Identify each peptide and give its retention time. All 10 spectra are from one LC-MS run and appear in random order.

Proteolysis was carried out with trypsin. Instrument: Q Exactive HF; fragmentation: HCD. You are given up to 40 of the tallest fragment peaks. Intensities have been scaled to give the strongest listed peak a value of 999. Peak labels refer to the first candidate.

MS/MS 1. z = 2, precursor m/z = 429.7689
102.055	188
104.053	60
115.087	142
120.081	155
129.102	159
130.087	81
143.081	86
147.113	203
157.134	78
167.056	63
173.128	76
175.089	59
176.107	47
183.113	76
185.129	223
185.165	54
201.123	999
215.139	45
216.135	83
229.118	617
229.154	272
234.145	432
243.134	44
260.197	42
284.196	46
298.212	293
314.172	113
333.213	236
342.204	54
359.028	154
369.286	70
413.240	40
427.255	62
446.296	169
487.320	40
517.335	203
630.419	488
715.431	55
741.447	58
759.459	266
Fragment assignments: imm(E) = 102.055; y1-H2O = 129.102; y1-NH3 = 130.087; y1 = 147.113; int(LA-CO) = 157.134; int(LA) = 185.129; a2 = 201.123; y4-NH3²⁺ = 215.139; y2-H2O = 216.135; b2 = 229.118; y2 = 234.145; int(EL) = 243.134; int(ALV) = 284.196; int(LAL) = 298.212; int(ELA) = 314.172; y3 = 333.213; b3 = 342.204; b4 = 413.240; int(ELAL) = 427.255; y4 = 446.296; y5 = 517.335; y6 = 630.419; y7-H2O = 741.447; y7 = 759.459
Hits:
1) VELALVSK (confident)
tR = 30.7 min

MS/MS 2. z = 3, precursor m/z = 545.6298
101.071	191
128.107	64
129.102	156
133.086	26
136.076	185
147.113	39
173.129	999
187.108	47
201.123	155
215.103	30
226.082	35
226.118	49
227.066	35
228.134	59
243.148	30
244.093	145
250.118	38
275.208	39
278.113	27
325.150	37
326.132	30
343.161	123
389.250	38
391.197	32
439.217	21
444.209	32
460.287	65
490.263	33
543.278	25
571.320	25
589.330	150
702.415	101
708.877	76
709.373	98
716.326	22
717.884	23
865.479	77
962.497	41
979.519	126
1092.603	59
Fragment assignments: imm(Q) = 101.071; y1-H2O = 129.102; imm(Y) = 136.076; y1 = 147.113; a2 = 173.129; int(DV-CO) = 187.108; b2 = 201.123; int(DV) = 215.103; int(VQ) = 228.134; int(QD) = 244.093; int(NY-CO) = 250.118; y2 = 275.208; int(NY) = 278.113; int(VQD) = 343.161; y3 = 389.250; int(INY) = 391.197; b4 = 444.209; y4 = 460.287; y8²⁺ = 490.263; b5 = 543.278; y5-H2O = 571.320; y5 = 589.330; y6 = 702.415; y12-H2O²⁺ = 708.877; y12-NH3²⁺ = 709.373; y12²⁺ = 717.884; y7 = 865.479; y8-NH3 = 962.497; y8 = 979.519; y9 = 1092.603
Hits:
1) TVQDVINYIEANKK (confident)
tR = 49.2 min

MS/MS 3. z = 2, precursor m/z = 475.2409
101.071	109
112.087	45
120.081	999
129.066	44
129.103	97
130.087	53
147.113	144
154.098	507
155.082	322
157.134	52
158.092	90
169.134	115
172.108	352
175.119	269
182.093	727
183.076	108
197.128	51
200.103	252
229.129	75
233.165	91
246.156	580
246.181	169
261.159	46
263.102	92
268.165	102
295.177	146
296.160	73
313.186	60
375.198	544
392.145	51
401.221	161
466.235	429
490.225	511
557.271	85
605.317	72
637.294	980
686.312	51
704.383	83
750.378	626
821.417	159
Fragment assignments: a1 = 101.071; imm(R-NH3) = 112.087; imm(F) = 120.081; y1-NH3 = 158.092; a2 = 172.108; y1 = 175.119; b2-H2O = 182.093; b2-NH3 = 183.076; b2 = 200.103; y2-NH3 = 229.129; int(IF-CO) = 233.165; y2 = 246.156; int(IF) = 261.159; int(FD) = 263.102; b3-H2O = 295.177; b3-NH3 = 296.160; b3 = 313.186; y3 = 375.198; int(FDE) = 392.145; precursor-H2O²⁺ = 466.235; y4 = 490.225; b5-H2O = 557.271; y5 = 637.294; b6-H2O = 686.312; y6 = 750.378; y7 = 821.417
Hits:
1) QAIFDEAR (confident)
tR = 23.8 min

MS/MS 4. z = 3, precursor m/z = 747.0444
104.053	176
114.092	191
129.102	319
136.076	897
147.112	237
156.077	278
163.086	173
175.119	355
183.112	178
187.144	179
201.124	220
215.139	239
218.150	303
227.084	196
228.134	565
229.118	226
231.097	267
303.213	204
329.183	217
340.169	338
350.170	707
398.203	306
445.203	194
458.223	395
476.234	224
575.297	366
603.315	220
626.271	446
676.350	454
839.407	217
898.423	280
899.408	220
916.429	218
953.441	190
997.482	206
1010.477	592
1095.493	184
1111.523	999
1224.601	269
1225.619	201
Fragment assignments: y1-H2O = 129.102; imm(Y) = 136.076; y1 = 147.112; int(IT-CO) = 187.144; y2-NH3 = 201.124; int(IT) = 215.139; y2 = 218.150; b2 = 228.134; int(VE) = 229.118; int(TE) = 231.097; b3 = 329.183; b4 = 458.223; y4 = 476.234; y5 = 575.297; y6 = 676.350; y7 = 839.407; b10-H2O = 898.423; b10-NH3 = 899.408; b10 = 916.429; y8 = 953.441; b11-H2O = 997.482; y9 = 1010.477; y10 = 1111.523; y11 = 1224.601
Hits:
1) INTEISGGSGVITGNYTVEEAK (confident)
tR = 36.7 min

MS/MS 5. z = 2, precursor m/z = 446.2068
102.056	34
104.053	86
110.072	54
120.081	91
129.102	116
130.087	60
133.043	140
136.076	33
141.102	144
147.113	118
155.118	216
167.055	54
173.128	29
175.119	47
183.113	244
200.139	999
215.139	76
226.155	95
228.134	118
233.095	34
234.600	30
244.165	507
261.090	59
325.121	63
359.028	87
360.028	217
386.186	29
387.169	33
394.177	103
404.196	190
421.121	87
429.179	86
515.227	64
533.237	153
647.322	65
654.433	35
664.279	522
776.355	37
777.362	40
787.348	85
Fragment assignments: imm(E) = 102.056; imm(M) = 104.053; y1-H2O = 129.102; y1-NH3 = 130.087; imm(C(cam)) = 133.043; y1 = 147.113; a2 = 200.139; y2-H2O = 226.155; b2 = 228.134; int(ME-CO) = 233.095; y2 = 244.165; int(ME) = 261.090; y3-H2O = 386.186; y3-NH3 = 387.169; y3 = 404.196; int(MEC[Carbamidomethyl]) = 421.121; y4-H2O = 515.227; y4 = 533.237; y5 = 664.279; y6 = 777.362
Hits:
1) NIMEC[Carbamidomethyl]PK (confident)
tR = 16.7 min

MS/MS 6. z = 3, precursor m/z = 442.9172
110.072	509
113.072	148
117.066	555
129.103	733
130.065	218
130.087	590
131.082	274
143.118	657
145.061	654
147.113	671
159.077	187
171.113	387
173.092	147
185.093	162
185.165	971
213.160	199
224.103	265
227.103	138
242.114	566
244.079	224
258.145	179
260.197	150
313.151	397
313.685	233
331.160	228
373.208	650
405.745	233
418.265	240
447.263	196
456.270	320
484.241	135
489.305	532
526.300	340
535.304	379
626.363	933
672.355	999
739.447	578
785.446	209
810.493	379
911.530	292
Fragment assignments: imm(H) = 110.072; a2 = 117.066; y1-H2O = 129.103; y1-NH3 = 130.087; int(GT-CO) = 131.082; int(GL-CO) = 143.118; b2 = 145.061; y1 = 147.113; int(GT) = 159.077; int(GL) = 171.113; int(TA) = 173.092; b3 = 258.145; y2 = 260.197; y6²⁺ = 313.685; int(GTTA) = 331.160; int(LGTT) = 373.208; y8²⁺ = 405.745; y4 = 418.265; y9-H2O²⁺ = 447.263; y9²⁺ = 456.270; y5 = 489.305; y11-H2O²⁺ = 526.300; y11²⁺ = 535.304; y6 = 626.363; y7 = 739.447; y9 = 911.530
Hits:
1) SGLGTTAIHAGTLK (confident)
tR = 24.5 min

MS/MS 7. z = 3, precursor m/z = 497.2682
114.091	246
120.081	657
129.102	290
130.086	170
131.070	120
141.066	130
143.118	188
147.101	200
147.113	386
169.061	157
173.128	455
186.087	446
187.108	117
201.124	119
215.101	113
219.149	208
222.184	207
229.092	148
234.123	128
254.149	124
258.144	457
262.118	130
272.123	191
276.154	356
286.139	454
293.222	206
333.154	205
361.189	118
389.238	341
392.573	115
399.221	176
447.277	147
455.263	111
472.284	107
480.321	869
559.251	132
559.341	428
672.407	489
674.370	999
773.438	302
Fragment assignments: imm(F) = 120.081; y1-H2O = 129.102; y1-NH3 = 130.086; y1 = 147.113; b2-NH3 = 169.061; b2 = 186.087; int(VD-CO) = 187.108; int(VD) = 215.101; int(NF-CO) = 234.123; y2-H2O = 258.144; int(NF) = 262.118; int(VDG) = 272.123; y2 = 276.154; int(DGL) = 286.139; b3 = 333.154; int(NFV) = 361.189; y3 = 389.238; int(DGLL) = 399.221; y5 = 559.341; y6 = 674.370; y7 = 773.438
Hits:
1) ANFVDGLVDGLLEK (confident)
tR = 51.0 min

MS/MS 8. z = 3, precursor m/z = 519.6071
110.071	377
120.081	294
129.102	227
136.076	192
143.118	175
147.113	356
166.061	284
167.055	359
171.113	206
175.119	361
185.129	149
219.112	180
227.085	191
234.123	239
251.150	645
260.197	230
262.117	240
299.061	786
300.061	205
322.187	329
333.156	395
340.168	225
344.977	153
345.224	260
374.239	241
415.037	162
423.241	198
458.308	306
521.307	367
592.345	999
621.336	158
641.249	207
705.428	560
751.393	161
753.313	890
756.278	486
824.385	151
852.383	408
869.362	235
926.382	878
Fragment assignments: imm(H) = 110.071; imm(F) = 120.081; y1-H2O = 129.102; y1 = 147.113; int(IA) = 185.129; int(AF) = 219.112; int(FN-CO) = 234.123; b2 = 251.150; y2 = 260.197; int(FN) = 262.117; b3 = 322.187; int(AFN) = 333.156; y3 = 374.239; y4 = 521.307; y5 = 592.345; y6 = 705.428; b7 = 753.313; a8 = 824.385; b8 = 852.383
Hits:
1) IHANSDDVIAFNLK (confident)
tR = 38.0 min

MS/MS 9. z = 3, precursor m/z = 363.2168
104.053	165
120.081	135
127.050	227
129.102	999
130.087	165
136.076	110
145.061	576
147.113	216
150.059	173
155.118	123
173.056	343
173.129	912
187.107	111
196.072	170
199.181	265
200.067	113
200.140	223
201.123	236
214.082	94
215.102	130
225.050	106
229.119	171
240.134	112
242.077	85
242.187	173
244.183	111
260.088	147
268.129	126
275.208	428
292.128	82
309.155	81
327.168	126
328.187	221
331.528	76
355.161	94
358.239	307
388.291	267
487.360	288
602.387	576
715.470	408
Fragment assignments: y1-H2O = 129.102; y1-NH3 = 130.087; a2 = 145.061; y1 = 147.113; b2 = 173.056; int(SI-CO) = 173.129; int(DV-CO) = 187.107; int(SI) = 201.123; int(DV) = 215.102; int(ID) = 229.119; b3-H2O = 242.077; int(IK) = 242.187; y4²⁺ = 244.183; b3 = 260.088; y2 = 275.208; int(IDV) = 328.187; b4-H2O = 355.161; y6²⁺ = 358.239; y3 = 388.291; y4 = 487.360; y5 = 602.387; y6 = 715.470
Hits:
1) DGSIIDVIKK (confident)
tR = 34.3 min

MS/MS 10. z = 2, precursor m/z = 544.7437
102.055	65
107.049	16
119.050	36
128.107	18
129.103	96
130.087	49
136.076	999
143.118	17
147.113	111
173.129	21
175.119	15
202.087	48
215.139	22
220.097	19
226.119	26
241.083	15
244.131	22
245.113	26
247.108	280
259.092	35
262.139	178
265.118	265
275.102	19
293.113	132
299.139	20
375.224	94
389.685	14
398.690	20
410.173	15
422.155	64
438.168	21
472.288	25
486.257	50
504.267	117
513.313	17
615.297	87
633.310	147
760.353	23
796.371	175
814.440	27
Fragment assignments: a1 = 102.055; y1-H2O = 129.103; y1-NH3 = 130.087; imm(Y) = 136.076; y1 = 147.113; int(EE-H2O) = 241.083; y2-H2O = 244.131; y2-NH3 = 245.113; int(EE) = 259.092; y2 = 262.139; a2 = 265.118; b2-H2O = 275.102; b2 = 293.113; y3 = 375.224; y6-H2O²⁺ = 389.685; y6²⁺ = 398.690; int(YEE) = 422.155; b3-H2O = 438.168; y4-H2O = 486.257; y4 = 504.267; y5-H2O = 615.297; y5 = 633.310; y6 = 796.371
Hits:
1) EYYEELDK (confident)
tR = 24.9 min